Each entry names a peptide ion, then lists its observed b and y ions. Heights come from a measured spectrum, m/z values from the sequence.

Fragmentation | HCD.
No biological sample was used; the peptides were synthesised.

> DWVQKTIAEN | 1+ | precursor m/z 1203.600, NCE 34
(133.061, 20) (y1)
(262.103, 20) (y2)
(302.114, 1000) (b2)
(401.182, 520) (b3)
(529.241, 130) (b4)
(657.336, 80) (b5)
(675.367, 160) (y6)
(758.383, 360) (b6)
(803.426, 40) (y7)
(871.467, 70) (b7)
(942.504, 50) (b8)
(1071.547, 30) (b9)

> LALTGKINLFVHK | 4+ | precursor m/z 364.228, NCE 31
(147.113, 320) (y1)
(185.128, 710) (b2)
(215.136, 100) (y5^3)
(265.658, 20) (y4^2)
(284.172, 1000) (y2)
(298.213, 30) (b3)
(383.240, 540) (y3)
(435.763, 30) (y7^2)
(499.811, 230) (y8^2)
(528.322, 390) (y9^2)
(530.309, 420) (y4)
(578.846, 710) (y10^2)
(635.388, 40) (y11^2)
(643.393, 200) (y5)
(697.461, 40) (b7)
(757.436, 670) (y6)
(811.504, 70) (b8)
(870.520, 650) (y7)
(998.615, 40) (y8)
(1055.636, 30) (y9)

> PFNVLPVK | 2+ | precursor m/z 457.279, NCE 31
(147.113, 310) (y1)
(245.128, 260) (b2)
(246.181, 80) (y2)
(343.234, 1000) (y3)
(359.171, 290) (b3)
(456.318, 250) (y4)
(458.240, 310) (b4)
(555.386, 110) (y5)
(571.324, 240) (b5)
(668.377, 70) (b6)
(669.429, 690) (y6)
(767.445, 20) (b7)
(816.498, 660) (y7)

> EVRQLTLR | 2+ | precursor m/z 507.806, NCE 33
(175.119, 560) (y1)
(229.118, 40) (b2)
(288.203, 80) (y2)
(389.251, 130) (y3)
(443.285, 1000) (y7^2)
(502.335, 120) (y4)
(513.278, 30) (b4)
(626.362, 60) (b5)
(630.393, 180) (y5)
(727.410, 110) (b6)
(840.494, 170) (b7)

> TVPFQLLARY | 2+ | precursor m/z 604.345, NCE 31
(201.123, 150) (b2)
(338.182, 50) (y2)
(382.227, 20) (y6^2)
(409.219, 130) (y3)
(455.761, 30) (y7^2)
(504.287, 870) (y8^2)
(522.303, 240) (y4)
(635.388, 430) (y5)
(763.446, 860) (y6)
(910.515, 520) (y7)
(1007.567, 1000) (y8)

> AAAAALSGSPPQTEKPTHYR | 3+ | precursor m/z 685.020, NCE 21
(143.081, 30) (b2)
(214.119, 100) (b3)
(285.156, 150) (b4)
(356.193, 250) (b5)
(469.277, 230) (b6)
(556.309, 130) (b7)
(613.330, 20) (b8)
(673.342, 30) (y5)
(677.349, 300) (y11^2)
(700.362, 50) (b9)
(720.865, 150) (y12^2)
(749.376, 700) (y13^2)
(792.892, 1000) (y14^2)
(849.434, 500) (y15^2)
(884.952, 290) (y16^2)
(920.471, 80) (y17^2)
(955.990, 30) (y18^2)

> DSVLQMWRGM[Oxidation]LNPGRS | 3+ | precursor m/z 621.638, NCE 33
(106.050, 40) (y1)
(203.066, 230) (b2)
(208.616, 10) (y4^2)
(302.135, 290) (b3)
(415.219, 90) (b4)
(416.225, 210) (y4)
(502.259, 110) (y9^2)
(530.268, 70) (y5)
(543.277, 30) (b5)
(595.298, 330) (y10^2)
(643.352, 40) (y6)
(660.819, 760) (y11^2)
(724.848, 1000) (y12^2)
(772.871, 40) (b13^2)
(781.390, 840) (y13^2)
(790.388, 30) (y7)
(830.924, 110) (y14^2)
(847.409, 70) (y8)
(879.432, 20) (b15^2)
(1073.520, 10) (b9)

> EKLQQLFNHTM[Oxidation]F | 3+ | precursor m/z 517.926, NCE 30
(166.086, 1000) (y1)
(258.145, 50) (b2)
(313.122, 80) (y2)
(371.229, 130) (b3)
(406.673, 80) (y6^2)
(414.169, 100) (y3)
(499.287, 140) (b4)
(551.228, 140) (y4)
(569.804, 40) (b9^2)
(620.328, 120) (b10^2)
(627.346, 310) (b5)
(665.271, 470) (y5)
(693.845, 150) (b11^2)
(740.430, 100) (b6)
(812.340, 910) (y6)
(925.424, 160) (y7)

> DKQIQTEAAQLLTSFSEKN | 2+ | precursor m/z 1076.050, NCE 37
(133.061, 50) (y1)
(244.129, 660) (b2)
(261.156, 610) (y2)
(372.188, 1000) (b3)
(390.198, 160) (y3)
(477.230, 270) (y4)
(485.272, 330) (b4)
(493.251, 30) (b9^2)
(557.280, 50) (b10^2)
(613.330, 100) (b5)
(613.822, 40) (b11^2)
(624.299, 160) (y5)
(711.331, 240) (y6)
(714.378, 60) (b6)
(812.378, 300) (y7)
(843.421, 60) (b7)
(914.458, 50) (b8)
(925.463, 190) (y8)
(985.495, 40) (b9)
(1038.547, 100) (y9)
(1113.553, 100) (b10)
(1166.605, 30) (y10)
(1226.638, 70) (b11)
(1237.642, 60) (y11)
(1308.679, 60) (y12)

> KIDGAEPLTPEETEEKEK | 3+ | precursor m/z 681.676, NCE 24
(242.186, 27) (b2)
(356.187, 108) (b7^2)
(357.213, 54) (b3)
(412.729, 27) (b8^2)
(463.253, 189) (b9^2)
(559.764, 1000) (y9^2)
(610.288, 189) (y10^2)
(614.314, 189) (b6)
(711.367, 27) (b7)
(715.357, 108) (y12^2)
(763.383, 54) (y6)
(824.451, 216) (b8)
(843.907, 54) (y15^2)
(892.426, 54) (y7)
(901.421, 135) (y16^2)
(925.499, 270) (b9)
(957.963, 81) (y17^2)
(1021.468, 27) (y8)
(1118.521, 324) (y9)
(1219.569, 54) (y10)

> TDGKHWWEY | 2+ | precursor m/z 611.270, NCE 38
(182.081, 1000) (y1)
(217.082, 310) (b2)
(274.103, 20) (b3)
(311.124, 50) (y2)
(402.198, 70) (b4)
(456.212, 90) (b7^2)
(497.203, 40) (y3)
(503.233, 180) (y7^2)
(520.733, 30) (b8^2)
(539.257, 160) (b5)
(560.746, 20) (y8^2)
(725.337, 420) (b6)
(820.341, 60) (y5)
(911.416, 210) (b7)
(1005.458, 50) (y7)
(1040.458, 50) (b8)

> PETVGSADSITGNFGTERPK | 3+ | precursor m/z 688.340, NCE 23
(227.103, 400) (b2)
(328.150, 200) (b3)
(427.219, 100) (b4)
(687.378, 100) (y6)
(790.389, 100) (y15^2)
(818.900, 700) (y16^2)
(868.434, 300) (y17^2)
(918.958, 1000) (y18^2)
(983.479, 200) (y19^2)

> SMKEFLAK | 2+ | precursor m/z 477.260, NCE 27
(147.113, 300) (y1)
(218.150, 220) (y2)
(219.080, 150) (b2)
(331.234, 60) (y3)
(347.175, 30) (b3)
(368.224, 470) (y6^2)
(433.744, 280) (y7^2)
(476.217, 100) (b4)
(478.302, 140) (y4)
(607.345, 480) (y5)
(623.286, 80) (b5)
(735.440, 1000) (y6)
(807.407, 140) (b7)
(866.480, 30) (y7)

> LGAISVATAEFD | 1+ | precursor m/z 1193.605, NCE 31
(134.045, 57) (y1)
(171.113, 200) (b2)
(242.150, 1000) (b3)
(281.113, 314) (y2)
(355.234, 314) (b4)
(442.266, 371) (b5)
(481.193, 114) (y4)
(541.334, 257) (b6)
(582.241, 86) (y5)
(612.372, 171) (b7)
(713.419, 171) (b8)
(784.456, 86) (b9)
(913.499, 171) (b10)